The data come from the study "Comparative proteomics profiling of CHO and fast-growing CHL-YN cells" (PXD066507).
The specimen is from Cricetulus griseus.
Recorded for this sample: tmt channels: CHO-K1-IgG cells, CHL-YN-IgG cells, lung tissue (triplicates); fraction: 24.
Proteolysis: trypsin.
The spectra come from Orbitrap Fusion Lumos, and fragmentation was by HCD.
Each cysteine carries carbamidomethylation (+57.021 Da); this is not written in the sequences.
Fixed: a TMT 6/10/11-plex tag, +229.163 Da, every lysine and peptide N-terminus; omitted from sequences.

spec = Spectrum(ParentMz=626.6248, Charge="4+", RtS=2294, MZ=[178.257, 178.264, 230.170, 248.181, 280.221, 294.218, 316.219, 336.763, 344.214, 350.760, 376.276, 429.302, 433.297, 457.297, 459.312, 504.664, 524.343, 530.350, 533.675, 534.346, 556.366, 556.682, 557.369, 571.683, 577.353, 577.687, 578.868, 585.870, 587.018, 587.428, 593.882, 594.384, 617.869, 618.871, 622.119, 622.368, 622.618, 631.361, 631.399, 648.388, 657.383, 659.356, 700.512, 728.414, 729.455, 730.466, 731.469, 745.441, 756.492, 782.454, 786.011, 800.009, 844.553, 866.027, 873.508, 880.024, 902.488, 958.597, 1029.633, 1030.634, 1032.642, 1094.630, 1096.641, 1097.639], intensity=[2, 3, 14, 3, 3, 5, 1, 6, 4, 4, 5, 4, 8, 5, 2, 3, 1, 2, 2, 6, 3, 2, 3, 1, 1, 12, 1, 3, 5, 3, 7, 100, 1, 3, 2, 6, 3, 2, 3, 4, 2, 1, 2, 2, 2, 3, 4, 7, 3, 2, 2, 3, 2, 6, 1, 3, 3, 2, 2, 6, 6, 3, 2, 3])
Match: KIPVKEESCPNTGK
Estimated probability: 99%
Could also be: nothing close
Modifications: only the fixed ones
Theoretical neutral mass: 2502.4651 Da
Bond coverage: 9 of 13
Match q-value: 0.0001
Order taken from the database: P3-E7
Peak annotations: 376.28 y1; 433.30 y2; 534.35 y3; 648.39 y4; 745.44 y5; 902.49 y12++; 587.43 b1; 294.22 b1++; 700.51 b2; 350.76 b2++; 756.49 b7++; 504.66 b7+++; 800.01 b8++; 533.68 b8+++; 880.02 b9++; 587.02 b9+++; 657.38 b11+++; 631.36 y4-NH3; 728.41 y5-NH3; 622.12 parent-H2O++++; 622.37 parent-NH3++++; 230.17 whole tag; 622.62 parent-NH3++++ iso1